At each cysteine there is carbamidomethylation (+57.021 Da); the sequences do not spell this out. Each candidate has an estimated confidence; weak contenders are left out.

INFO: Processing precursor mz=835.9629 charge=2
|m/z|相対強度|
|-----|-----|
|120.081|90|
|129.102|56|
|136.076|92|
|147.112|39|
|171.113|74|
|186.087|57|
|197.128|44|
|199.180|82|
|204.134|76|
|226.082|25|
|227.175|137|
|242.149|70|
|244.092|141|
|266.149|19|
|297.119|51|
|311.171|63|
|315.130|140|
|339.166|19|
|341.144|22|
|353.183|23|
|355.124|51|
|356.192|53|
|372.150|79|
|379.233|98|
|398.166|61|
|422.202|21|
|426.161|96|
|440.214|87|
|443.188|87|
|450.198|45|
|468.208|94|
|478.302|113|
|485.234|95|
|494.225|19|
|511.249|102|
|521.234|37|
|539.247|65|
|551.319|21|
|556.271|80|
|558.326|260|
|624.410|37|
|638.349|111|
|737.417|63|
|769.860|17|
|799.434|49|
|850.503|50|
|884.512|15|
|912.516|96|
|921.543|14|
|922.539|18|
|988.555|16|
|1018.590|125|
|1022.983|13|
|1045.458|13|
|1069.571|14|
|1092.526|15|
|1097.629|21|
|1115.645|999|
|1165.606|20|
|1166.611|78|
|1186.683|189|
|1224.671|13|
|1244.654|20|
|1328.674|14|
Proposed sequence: LGANEAPPAIVSSFLGK 0.99
Error: +4.4 ppm; Share of listed intensity explained: 69%; Cleavages seen: 13 of 16; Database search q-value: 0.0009; Precursor neutral mass: 1669.911 Da
Labelled peaks: 147.112 -> y1+ +K, 204.134 -> y2+ +G, 551.319 -> y5+ +SFL, 638.349 -> y6+ +S, 737.417 -> y7+ +V, 850.503 -> y8+ +I, 921.543 -> y9+ +A, 1018.590 -> y10+ +P, 1115.645 -> y11+ +P, 558.326 -> y11++, 1186.683 -> y12+ +A, 171.113 -> b2+ +LG, 242.149 -> b3+ +A, 356.192 -> b4+ +N, 485.234 -> b5+ +E, 556.271 -> b6+ +A, 129.102 -> y1-H2O+, 1097.629 -> y11-H2O+, 339.166 -> b4-NH3+, 468.208 -> b5-NH3+, 539.247 -> b6-NH3+, 186.087 -> internal AN, 226.082 -> internal NE-H2O, 244.092 -> internal NE, 266.149 -> internal APP, 297.119 -> internal ANE-H2O, 315.130 -> internal ANE, 372.150 -> internal GANE, 379.233 -> internal PPAI, 478.302 -> internal PPAIV, 120.081 -> Imm-F

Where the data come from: Digestion enzyme: trypsin. Mass spectrometer: Q Exactive HF.